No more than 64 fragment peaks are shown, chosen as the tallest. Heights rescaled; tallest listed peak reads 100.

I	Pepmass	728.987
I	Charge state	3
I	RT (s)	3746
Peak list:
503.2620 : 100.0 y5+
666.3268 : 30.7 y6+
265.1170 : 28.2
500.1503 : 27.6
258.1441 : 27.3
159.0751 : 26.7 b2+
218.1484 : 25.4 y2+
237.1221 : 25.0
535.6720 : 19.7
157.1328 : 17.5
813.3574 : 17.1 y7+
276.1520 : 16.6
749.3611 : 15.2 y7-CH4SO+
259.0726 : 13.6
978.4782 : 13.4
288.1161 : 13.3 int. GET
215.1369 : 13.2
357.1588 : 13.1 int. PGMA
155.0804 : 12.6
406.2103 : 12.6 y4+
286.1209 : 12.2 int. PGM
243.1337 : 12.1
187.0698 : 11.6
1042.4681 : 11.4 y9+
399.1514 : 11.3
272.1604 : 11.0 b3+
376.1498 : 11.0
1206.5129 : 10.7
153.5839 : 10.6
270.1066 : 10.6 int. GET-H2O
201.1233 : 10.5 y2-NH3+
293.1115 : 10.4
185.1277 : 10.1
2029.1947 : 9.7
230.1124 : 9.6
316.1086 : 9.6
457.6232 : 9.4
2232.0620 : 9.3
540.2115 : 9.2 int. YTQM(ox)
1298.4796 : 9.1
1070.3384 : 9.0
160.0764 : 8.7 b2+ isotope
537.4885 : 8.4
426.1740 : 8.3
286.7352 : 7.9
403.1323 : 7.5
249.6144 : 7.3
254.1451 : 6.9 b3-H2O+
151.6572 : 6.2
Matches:
1. SAIEGETYEYTQM(ox)YPGMAK (90%)
Modifications: oxidation on M13
Elemental formula: C95H141N21O34S2
Theoretical neutral mass: 2183.9391 Da
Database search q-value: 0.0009
Source protein: Rubrerythrin (rbr, A0A0K2GJA4)
Taxon: Nitrospira moscoviensis
Measured neutral mass: 2183.939 Da

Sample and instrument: The analysed material came from Nitrospira moscoviensis. Proteolysis was carried out with trypsin. Acquisition instrument: Q Exactive.